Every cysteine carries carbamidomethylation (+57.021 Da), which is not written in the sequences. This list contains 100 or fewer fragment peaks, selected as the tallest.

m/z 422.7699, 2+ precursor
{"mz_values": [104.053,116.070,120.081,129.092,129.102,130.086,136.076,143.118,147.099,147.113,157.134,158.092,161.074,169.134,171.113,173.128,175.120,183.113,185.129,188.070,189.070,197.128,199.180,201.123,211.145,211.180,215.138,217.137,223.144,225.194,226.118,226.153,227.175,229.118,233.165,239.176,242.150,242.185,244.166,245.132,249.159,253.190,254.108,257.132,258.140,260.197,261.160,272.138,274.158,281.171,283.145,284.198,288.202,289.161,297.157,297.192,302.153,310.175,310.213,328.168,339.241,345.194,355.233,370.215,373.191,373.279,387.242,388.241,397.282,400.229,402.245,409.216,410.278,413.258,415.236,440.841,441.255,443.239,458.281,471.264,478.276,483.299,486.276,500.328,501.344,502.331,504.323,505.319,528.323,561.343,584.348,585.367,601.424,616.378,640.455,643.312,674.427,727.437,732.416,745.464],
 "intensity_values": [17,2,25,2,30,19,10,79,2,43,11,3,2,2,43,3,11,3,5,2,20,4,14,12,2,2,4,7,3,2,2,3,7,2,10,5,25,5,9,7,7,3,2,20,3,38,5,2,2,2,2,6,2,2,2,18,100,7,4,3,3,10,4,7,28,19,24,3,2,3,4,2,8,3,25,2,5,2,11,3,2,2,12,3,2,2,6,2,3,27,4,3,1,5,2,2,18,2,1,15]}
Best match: VALGMLIK
Match confidence: near certain, 99%
Chemical formula: C39H73N9O9S
Precursor mass error: +0.1 ppm
Matched intensity: 56%
Bond coverage: 7 of 7
Precursor neutral mass: 843.525 Da
Order not fixed by the main ion series: none
Fragment matches: imm. M (104.053), y1-H2O (129.102), y1-NH3 (130.086), a2 (143.118), y1 (147.113), b2 (171.113), int(ALG) (242.150), y2-H2O (242.185), y2 (260.197), b3 (284.198), int(LGM) (302.153), int(ALGM) (373.191), y3 (373.279), int(LGML) (415.236), y4 (504.323), y5 (561.343), y6 (674.427), y7 (745.464)

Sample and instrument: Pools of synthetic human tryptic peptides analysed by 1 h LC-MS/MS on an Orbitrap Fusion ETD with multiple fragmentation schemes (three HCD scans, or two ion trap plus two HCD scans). Sample details: run type: standard. The data were collected using HCD fragmentation. Origin: chemical peptide synthesis.